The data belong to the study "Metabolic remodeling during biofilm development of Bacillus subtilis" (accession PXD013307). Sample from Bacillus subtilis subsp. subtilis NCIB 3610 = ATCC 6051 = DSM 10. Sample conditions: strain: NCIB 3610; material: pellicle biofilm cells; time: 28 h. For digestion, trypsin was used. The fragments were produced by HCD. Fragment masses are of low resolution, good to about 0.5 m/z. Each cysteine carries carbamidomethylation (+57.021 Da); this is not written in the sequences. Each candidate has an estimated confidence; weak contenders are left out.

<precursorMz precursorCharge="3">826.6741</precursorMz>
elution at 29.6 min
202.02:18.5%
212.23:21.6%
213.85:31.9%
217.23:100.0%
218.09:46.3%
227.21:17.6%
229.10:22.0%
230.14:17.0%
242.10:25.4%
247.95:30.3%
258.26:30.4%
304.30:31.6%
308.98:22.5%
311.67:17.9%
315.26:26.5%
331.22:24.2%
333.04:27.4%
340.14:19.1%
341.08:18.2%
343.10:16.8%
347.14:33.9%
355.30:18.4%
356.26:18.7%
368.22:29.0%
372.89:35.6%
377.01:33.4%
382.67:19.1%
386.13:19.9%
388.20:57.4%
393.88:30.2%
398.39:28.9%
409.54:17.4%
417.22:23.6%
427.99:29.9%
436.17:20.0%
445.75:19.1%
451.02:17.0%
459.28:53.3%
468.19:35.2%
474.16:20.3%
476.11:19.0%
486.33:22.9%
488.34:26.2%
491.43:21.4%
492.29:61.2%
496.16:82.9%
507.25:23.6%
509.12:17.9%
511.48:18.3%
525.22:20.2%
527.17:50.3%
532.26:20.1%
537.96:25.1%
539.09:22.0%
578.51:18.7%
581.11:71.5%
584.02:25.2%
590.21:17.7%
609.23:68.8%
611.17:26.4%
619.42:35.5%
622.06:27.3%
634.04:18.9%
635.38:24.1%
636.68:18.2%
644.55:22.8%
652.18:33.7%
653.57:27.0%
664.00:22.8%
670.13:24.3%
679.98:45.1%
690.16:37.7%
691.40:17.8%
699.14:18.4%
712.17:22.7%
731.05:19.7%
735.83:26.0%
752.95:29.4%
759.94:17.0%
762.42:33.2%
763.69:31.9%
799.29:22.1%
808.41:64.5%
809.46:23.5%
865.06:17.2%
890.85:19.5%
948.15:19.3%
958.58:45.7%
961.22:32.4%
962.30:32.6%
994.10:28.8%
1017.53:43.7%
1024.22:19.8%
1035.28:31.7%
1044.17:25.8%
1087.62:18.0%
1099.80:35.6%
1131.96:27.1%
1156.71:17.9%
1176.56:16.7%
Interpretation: TDSSTAM(ox)QDMREEAM(ox)QAADETK
ID confidence: about even
Other possibilities: TDSSTAM(ox)QDM(ox)REEAMQAADETK [less likely]; TDSSTAMQDM(ox)REEAM(ox)QAADETK [less likely]
Organism: Bacillus subtilis
Identified fragments, taking the likeliest candidate:
217.23  b2
304.30  b3
492.29  y4 or b5
762.42  y7
763.69  y13^2
958.58  y16^2 or b17^2
994.10  y17^2 or b18^2